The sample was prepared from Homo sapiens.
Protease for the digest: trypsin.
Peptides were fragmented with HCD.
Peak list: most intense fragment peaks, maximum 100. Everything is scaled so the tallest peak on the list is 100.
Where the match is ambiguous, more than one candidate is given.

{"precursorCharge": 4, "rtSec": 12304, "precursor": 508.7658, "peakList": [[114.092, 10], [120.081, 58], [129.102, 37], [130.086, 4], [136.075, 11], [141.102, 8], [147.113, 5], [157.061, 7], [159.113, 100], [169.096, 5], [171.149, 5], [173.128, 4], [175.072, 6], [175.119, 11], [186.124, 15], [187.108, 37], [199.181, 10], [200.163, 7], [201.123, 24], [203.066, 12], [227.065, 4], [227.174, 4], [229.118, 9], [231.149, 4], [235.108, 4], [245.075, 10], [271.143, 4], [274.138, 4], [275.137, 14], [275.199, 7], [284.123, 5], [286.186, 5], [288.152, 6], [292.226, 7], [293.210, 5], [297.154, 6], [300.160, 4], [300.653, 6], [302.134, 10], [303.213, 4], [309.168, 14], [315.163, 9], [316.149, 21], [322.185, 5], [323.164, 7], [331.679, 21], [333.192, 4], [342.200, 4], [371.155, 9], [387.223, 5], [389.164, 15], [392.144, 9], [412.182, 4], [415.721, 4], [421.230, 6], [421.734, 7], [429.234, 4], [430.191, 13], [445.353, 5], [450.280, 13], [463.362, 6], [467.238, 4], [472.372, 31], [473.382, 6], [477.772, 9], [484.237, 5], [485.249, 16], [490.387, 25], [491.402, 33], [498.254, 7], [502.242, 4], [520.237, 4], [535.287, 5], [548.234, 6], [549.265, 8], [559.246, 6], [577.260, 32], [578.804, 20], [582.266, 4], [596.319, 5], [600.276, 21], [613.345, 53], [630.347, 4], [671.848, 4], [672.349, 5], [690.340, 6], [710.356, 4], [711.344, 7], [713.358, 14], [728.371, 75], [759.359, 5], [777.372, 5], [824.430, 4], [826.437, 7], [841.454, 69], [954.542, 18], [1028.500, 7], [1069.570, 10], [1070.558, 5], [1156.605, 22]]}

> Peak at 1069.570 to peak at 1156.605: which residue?
The residue matching the gap of 87.035 is serine (S), residue mass 87.032.

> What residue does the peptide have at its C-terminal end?
Residue: lysine (K).

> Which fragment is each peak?
ion	m/z
y1	147.113
y2	303.213
y3	450.280
y4	613.345
y5	728.371
y6	841.454
y6^2+	421.230
y7	954.542
y7^2+	477.772
y8	1069.570
y8^2+	535.287
y9	1156.605
y9^2+	578.804
y11^2+	671.848
b2	186.124
b3	315.163
b4	430.191
b5	577.260
b6	690.340
b7	777.372
b13^2+	710.356
y1-H2O	129.102
y1-NH3	130.086
y2-NH3	286.186
y4-NH3	596.319
y5-NH3	711.344
y6-NH3	824.430
b2-NH3	169.096
b3-H2O	297.154
b4-H2O	412.182
b5-H2O	559.246
b7-H2O	759.359
a5	549.265
internal SV-CO	159.113
internal LS-CO	173.128
internal SD-CO	175.072
internal SV	187.108
internal II-CO	199.181
internal LS	201.123
internal SD	203.066
internal ED-H2O	227.065
internal II	227.174
internal DI	229.118
internal ED	245.075
internal SVS	274.138
internal VSD-H2O	284.123
internal VSD	302.134
internal SDI	316.149
internal DII	342.200
internal LSVS	387.223
internal SVSD	389.164
internal EDF	392.144
internal SDII	429.234
internal YFR	467.238
internal KEDF	520.237
internal DYFR	582.266
F immonium	120.081
Y immonium	136.075
y6^2+ isotope	421.734
y11^2+ isotope	672.349

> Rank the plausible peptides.
  GKEDFLSVSDIIDYFRK (secure, 99%)

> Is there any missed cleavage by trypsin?
2 missed, following K2 and R16.

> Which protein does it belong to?
Lymphocyte cytosolic protein 2 (LCP2, Q13094), residues 491 to 507.

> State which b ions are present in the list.
b2, b3, b4, b5, b6, b7 and b13.